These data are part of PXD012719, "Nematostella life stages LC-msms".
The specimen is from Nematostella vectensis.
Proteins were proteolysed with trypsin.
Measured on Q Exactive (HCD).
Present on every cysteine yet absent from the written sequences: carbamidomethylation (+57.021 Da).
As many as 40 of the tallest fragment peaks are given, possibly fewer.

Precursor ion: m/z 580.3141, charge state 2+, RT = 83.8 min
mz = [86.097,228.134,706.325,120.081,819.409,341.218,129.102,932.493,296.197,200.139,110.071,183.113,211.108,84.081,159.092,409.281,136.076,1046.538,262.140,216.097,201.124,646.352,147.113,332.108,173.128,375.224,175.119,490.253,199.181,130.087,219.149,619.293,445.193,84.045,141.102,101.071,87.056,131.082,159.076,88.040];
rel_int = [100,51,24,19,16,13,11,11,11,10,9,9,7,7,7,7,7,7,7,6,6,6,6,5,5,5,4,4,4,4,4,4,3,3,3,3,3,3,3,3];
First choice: INLLSEDLDK (almost certain, 99%)
Modified residues: none
Molecular formula: C50H86N12O19
Precursor error: +0.4 ppm
Share of listed intensity explained: 77%
Cleavages seen: 9 of 9
Protein: Tropomyosin (NEMVEDRAFT_v1g109978, A7S9G3)
Position in protein: 50-59
Organism: Nematostella vectensis
Order not shown by the fragments: none
Fragment matches:
86.097,imm. L/I
228.134,b2
706.325,y6
819.409,y7
341.218,b3
129.102,y1-H2O
932.493,y8
200.139,a2
183.113,internal LS-H2O
211.108,b2-NH3
84.081,imm. K-NH3
1046.538,y9
262.140,y2
201.124,internal LS
147.113,y1
332.108,internal SED
173.128,internal LS-CO
375.224,y3
490.253,y4
130.087,y1-NH3
619.293,y5
445.193,internal LSED
84.045,imm. E-H2O
87.056,imm. N
88.040,imm. D